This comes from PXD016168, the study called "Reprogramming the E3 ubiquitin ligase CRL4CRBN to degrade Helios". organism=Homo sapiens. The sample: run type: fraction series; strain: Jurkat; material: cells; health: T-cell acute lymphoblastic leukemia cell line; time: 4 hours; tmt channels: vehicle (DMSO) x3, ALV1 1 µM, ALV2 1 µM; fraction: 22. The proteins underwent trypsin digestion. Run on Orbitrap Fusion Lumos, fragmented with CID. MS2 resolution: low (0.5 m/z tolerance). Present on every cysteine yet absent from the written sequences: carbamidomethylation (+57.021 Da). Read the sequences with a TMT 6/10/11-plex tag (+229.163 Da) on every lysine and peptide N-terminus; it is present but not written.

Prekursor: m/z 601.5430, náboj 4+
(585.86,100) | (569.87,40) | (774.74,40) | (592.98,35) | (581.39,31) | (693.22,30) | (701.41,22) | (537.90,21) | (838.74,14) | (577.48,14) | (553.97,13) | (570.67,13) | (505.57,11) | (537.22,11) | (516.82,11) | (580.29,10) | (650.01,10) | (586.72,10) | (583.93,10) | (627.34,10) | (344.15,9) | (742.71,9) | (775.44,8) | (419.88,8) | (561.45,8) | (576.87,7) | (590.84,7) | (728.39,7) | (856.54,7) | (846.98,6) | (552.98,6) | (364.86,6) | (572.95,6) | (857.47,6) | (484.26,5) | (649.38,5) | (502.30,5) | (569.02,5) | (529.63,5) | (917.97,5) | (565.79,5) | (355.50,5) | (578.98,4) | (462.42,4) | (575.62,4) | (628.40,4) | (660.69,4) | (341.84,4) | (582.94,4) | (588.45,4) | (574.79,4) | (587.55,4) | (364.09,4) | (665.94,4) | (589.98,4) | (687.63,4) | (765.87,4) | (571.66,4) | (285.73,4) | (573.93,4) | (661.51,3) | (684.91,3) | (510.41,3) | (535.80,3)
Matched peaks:
b1 344.15
y13^3 516.82
y9^2 537.22
y15^3 592.98
b4 627.34
b4 iso1 628.40
b10^2 665.94
y12^2 693.22
y6 701.41
b5 728.39
y13^2 774.74
y14^2 838.74
b6 856.54
ID: NPEGTQYSSHPQM[+15.9949]AAMRPR
Probability correct: 0.55
Runners-up: NPEGTQYSSHPQMAAM[+15.9949]RPR [0.40]
Same sequence; the site is what is uncertain.